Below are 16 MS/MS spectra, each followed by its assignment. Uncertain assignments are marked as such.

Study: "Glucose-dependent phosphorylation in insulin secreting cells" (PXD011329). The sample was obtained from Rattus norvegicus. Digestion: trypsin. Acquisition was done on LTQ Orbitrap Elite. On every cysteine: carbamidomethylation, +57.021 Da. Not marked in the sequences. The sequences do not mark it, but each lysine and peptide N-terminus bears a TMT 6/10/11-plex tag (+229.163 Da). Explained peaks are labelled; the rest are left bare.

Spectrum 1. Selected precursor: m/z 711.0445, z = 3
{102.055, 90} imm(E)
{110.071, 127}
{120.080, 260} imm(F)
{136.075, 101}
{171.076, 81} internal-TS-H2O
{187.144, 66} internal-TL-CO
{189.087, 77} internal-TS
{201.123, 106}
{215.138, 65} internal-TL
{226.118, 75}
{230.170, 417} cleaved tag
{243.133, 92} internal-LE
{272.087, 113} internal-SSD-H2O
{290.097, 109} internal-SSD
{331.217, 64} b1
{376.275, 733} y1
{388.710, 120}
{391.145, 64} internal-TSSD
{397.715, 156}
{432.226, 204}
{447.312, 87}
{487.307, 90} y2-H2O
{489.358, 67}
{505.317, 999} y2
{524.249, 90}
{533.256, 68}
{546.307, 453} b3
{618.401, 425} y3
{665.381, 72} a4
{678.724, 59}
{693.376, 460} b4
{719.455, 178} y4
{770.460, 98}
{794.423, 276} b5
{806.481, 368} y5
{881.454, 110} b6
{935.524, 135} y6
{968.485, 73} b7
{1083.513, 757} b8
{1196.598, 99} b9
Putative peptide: TSQFTSSDLESTLEK
Assignment confidence: confident
Backbone bonds with an ion: 13 of 14

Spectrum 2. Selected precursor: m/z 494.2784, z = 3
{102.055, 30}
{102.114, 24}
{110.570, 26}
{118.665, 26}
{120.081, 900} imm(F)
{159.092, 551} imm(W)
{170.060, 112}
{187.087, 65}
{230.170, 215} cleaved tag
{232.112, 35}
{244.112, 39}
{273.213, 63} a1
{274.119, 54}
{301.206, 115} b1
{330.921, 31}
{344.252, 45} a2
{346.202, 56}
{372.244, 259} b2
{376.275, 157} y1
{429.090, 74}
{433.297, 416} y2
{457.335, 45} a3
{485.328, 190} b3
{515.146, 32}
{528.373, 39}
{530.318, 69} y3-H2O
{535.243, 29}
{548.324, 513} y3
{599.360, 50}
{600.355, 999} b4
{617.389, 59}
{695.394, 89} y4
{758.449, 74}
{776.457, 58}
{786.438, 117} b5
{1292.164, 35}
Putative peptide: AAIDWFDGK
Assignment confidence: confident
Backbone bonds with an ion: 8 of 8

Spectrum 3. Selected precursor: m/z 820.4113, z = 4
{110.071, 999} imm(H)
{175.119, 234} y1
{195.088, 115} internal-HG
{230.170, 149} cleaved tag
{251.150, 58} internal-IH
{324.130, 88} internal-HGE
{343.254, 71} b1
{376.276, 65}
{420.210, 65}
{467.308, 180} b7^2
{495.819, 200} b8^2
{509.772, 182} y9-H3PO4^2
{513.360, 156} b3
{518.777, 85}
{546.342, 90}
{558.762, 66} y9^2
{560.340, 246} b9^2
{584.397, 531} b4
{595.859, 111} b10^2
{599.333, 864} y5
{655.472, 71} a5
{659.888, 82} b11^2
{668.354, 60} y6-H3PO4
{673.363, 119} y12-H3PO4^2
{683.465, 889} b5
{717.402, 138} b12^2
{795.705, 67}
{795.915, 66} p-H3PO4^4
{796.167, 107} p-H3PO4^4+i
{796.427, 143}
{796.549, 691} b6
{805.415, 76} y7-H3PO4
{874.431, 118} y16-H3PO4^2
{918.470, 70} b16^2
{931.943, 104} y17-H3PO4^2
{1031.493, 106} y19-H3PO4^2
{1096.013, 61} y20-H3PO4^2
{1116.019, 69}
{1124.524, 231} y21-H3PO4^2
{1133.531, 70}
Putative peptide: LGIAVIHGEAQDAESDLVDGRHS(ph)PPMVR
Assignment confidence: confident
Backbone bonds with an ion: 15 of 27

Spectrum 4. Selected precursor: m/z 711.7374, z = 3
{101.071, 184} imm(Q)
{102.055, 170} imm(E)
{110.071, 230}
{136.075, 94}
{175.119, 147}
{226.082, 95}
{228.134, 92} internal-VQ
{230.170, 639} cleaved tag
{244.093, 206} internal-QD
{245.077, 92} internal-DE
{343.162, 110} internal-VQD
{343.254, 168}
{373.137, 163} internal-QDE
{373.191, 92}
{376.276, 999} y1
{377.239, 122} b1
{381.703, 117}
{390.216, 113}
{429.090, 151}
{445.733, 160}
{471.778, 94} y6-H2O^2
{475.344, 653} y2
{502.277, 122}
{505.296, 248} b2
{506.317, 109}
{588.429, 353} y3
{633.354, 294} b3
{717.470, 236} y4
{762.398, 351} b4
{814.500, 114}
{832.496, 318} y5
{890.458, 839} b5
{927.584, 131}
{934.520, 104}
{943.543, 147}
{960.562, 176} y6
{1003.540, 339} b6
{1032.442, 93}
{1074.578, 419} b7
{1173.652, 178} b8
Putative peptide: FQQEQLAVQDELVK
Assignment confidence: confident
Backbone bonds with an ion: 13 of 13

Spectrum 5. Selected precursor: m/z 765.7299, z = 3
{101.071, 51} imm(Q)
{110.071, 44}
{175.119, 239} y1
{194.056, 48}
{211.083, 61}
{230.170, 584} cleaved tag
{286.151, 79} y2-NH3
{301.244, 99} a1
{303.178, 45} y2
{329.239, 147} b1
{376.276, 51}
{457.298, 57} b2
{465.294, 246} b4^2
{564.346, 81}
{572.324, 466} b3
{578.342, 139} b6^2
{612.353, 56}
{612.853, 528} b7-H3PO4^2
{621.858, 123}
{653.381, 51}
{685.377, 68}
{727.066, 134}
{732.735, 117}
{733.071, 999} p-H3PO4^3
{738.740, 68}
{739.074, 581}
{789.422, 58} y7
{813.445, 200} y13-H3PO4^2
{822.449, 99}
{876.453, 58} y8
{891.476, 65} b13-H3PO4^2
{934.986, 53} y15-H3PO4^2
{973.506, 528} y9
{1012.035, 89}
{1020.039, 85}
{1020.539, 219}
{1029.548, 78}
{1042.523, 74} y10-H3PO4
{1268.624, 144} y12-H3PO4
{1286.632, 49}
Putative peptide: VQDKPES(ph)PSGSTQIQR
Assignment confidence: confident
Backbone bonds with an ion: 10 of 15

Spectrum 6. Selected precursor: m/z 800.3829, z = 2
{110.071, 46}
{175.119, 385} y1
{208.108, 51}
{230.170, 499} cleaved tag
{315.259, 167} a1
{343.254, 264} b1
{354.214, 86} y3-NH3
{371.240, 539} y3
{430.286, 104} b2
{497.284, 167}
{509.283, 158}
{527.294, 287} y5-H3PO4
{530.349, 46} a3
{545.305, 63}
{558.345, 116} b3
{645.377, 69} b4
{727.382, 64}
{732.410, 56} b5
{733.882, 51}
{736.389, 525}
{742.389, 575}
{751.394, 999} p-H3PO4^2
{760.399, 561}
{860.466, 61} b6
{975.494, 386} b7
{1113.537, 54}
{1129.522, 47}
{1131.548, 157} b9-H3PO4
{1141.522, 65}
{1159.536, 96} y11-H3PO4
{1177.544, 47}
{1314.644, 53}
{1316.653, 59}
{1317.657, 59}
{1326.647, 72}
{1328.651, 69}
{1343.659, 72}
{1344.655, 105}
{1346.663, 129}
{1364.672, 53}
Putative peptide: LSQSSQDSS(ph)PVR
Assignment confidence: fairly confident
Backbone bonds with an ion: 9 of 11

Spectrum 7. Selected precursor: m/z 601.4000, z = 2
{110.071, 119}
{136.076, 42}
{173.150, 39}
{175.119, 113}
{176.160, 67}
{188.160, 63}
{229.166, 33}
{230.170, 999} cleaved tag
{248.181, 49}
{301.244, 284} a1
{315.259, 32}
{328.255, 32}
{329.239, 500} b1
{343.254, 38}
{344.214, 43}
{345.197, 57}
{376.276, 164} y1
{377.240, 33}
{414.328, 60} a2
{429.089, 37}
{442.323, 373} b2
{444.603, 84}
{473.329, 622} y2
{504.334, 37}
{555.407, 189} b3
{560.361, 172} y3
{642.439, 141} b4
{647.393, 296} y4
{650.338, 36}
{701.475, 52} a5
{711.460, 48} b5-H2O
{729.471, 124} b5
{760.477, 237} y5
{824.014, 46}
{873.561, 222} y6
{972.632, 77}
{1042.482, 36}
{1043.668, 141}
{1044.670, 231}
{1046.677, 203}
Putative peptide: VILSSPK
Assignment confidence: fairly confident
Other contenders: VLISSPK (doubtful)
Backbone bonds with an ion: 6 of 6

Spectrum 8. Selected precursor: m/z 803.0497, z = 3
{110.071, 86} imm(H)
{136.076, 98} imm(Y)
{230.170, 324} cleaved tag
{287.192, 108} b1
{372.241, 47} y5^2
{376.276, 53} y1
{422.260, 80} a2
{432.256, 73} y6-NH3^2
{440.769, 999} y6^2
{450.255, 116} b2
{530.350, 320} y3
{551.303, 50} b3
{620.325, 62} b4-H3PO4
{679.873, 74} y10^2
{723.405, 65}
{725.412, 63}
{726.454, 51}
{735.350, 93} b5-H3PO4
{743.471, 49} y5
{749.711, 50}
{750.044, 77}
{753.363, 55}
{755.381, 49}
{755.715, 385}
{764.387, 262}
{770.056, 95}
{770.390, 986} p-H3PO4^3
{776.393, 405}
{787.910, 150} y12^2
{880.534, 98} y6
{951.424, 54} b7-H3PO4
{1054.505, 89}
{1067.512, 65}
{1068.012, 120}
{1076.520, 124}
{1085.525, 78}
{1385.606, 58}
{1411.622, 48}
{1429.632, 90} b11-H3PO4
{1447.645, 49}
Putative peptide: GYTS(ph)DSEVYTDHGRPGK
Assignment confidence: leaning
Other contenders: GYTSDS(ph)EVYTDHGRPGK (doubtful)

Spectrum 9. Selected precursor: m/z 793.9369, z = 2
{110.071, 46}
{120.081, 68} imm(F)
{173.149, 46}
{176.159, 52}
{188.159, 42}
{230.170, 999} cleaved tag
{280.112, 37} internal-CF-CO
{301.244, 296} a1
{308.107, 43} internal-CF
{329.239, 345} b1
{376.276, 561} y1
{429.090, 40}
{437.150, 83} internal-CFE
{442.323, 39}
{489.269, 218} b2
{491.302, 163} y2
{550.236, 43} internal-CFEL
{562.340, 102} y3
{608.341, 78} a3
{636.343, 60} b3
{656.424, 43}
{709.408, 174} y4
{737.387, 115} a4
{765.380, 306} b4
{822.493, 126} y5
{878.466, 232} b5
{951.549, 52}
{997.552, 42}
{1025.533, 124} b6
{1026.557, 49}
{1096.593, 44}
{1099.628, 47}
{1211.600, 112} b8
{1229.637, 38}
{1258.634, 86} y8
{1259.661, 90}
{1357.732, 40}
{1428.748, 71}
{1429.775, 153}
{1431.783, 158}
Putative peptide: VCFELFADK
Assignment confidence: confident
Backbone bonds with an ion: 8 of 8

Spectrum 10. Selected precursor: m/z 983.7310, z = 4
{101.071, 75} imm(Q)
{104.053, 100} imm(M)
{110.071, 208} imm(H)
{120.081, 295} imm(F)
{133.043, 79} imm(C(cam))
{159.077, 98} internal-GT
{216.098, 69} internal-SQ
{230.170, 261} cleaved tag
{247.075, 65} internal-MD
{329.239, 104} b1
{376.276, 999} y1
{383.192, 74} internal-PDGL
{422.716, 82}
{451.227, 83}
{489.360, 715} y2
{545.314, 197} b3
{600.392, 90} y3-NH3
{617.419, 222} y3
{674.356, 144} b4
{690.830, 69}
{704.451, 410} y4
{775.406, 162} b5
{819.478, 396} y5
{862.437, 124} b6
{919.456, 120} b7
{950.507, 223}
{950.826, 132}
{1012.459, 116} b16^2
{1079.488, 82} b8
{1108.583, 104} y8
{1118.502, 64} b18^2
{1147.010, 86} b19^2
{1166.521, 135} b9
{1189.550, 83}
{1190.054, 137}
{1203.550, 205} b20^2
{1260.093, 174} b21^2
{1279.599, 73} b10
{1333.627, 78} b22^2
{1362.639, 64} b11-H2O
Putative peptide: VTDETSGCSLTCAQFHPDGLIFGTGTMDSQIK
Assignment confidence: confident
Backbone bonds with an ion: 21 of 31

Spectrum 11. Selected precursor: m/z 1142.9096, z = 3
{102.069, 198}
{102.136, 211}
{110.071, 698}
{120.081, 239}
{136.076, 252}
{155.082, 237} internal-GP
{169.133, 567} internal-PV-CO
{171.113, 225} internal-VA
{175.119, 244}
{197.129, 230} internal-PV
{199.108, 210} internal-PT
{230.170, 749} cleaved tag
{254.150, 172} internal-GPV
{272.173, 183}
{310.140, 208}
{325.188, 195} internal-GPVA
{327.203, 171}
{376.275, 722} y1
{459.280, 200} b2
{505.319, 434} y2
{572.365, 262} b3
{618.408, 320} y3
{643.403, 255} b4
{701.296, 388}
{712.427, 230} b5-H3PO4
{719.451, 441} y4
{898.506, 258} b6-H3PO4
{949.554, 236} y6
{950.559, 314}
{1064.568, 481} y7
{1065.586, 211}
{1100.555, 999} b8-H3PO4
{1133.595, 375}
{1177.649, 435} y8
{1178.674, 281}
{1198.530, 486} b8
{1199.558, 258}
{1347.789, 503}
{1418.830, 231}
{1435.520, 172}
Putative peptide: TQLAS(ph)WSDPTEETGPVAGILDTETLEK
Assignment confidence: fairly confident
Other contenders: TQLASWS(ph)DPTEETGPVAGILDTETLEK (doubtful)
Backbone bonds with an ion: 11 of 26

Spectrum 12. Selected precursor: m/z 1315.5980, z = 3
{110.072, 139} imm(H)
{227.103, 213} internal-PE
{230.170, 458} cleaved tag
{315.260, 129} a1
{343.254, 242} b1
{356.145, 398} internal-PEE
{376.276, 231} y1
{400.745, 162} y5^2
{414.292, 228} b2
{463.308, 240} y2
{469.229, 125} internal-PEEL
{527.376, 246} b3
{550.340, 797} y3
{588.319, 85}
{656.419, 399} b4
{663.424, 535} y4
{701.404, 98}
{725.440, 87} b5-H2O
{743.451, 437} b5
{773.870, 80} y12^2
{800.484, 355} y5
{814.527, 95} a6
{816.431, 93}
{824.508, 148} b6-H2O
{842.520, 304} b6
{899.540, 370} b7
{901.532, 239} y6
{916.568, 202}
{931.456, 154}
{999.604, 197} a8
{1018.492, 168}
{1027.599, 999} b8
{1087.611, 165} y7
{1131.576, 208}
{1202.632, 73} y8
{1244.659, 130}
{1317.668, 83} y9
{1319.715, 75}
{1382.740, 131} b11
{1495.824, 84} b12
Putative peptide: IALESVGQPEELMES(ph)DNCSGGDDDWTHLSSK
Assignment confidence: tentative
Other contenders: IALESVGQPEELMESDNCS(ph)GGDDDWTHLSSK (tentative)

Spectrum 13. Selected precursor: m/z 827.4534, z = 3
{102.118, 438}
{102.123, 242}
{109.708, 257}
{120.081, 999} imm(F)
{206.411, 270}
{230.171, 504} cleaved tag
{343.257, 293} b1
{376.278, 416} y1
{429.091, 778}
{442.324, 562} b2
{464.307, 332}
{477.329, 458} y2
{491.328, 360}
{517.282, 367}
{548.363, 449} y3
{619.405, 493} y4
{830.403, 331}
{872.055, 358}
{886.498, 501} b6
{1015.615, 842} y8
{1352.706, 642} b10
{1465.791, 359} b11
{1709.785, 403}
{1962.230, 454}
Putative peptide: LVSQDNFGFDLPAVEAATK
Assignment confidence: fairly confident
Backbone bonds with an ion: 9 of 18

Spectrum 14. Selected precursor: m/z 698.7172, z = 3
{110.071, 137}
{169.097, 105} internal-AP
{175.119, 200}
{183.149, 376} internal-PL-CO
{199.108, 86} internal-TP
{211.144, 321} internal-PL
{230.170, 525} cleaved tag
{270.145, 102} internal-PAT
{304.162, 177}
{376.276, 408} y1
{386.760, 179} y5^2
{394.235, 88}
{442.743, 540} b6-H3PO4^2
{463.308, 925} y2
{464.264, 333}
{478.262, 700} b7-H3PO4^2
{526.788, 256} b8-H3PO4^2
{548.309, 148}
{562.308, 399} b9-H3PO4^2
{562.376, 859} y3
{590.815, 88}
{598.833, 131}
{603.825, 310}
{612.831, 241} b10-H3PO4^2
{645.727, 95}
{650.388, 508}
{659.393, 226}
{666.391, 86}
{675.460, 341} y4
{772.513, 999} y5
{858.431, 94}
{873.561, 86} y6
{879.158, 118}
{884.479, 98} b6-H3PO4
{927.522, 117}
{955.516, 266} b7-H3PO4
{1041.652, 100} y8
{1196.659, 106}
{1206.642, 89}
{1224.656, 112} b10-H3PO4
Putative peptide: REQTAS(ph)APATPLVSK
Assignment confidence: fairly confident
Other contenders: REQT(ph)ASAPATPLVSK (doubtful)
Backbone bonds with an ion: 7 of 14

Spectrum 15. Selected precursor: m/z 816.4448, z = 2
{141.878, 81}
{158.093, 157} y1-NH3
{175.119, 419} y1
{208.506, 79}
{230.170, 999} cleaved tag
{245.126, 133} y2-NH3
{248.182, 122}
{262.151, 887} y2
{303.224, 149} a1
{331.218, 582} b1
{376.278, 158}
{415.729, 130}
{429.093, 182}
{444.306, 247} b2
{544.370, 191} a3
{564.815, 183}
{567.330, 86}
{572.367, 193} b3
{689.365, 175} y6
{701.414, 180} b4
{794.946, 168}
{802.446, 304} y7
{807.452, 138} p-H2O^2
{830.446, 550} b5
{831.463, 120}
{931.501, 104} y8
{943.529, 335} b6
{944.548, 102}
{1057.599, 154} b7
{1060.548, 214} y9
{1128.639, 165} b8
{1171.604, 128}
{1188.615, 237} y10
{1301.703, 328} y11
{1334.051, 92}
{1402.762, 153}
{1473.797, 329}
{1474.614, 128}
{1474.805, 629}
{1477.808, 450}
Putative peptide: TLQEEINALESR
Assignment confidence: confident
Backbone bonds with an ion: 10 of 11

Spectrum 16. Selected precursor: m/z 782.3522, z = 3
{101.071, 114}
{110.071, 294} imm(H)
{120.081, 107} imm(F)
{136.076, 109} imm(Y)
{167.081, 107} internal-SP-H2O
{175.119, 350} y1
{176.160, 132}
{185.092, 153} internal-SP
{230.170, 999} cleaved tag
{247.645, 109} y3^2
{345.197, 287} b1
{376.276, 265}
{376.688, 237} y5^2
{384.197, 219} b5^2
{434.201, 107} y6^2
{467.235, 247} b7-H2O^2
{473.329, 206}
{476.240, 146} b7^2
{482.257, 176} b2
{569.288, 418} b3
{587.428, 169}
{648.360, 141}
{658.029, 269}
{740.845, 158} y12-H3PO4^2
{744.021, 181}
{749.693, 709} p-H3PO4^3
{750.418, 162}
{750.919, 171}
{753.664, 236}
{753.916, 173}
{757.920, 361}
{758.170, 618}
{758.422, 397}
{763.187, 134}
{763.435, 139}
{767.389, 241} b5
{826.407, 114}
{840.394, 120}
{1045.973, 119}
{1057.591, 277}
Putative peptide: DHSPTPSVFNS(ph)DEERYR
Assignment confidence: tentative
Other contenders: DHSPTPS(ph)VFNSDEERYR (tentative)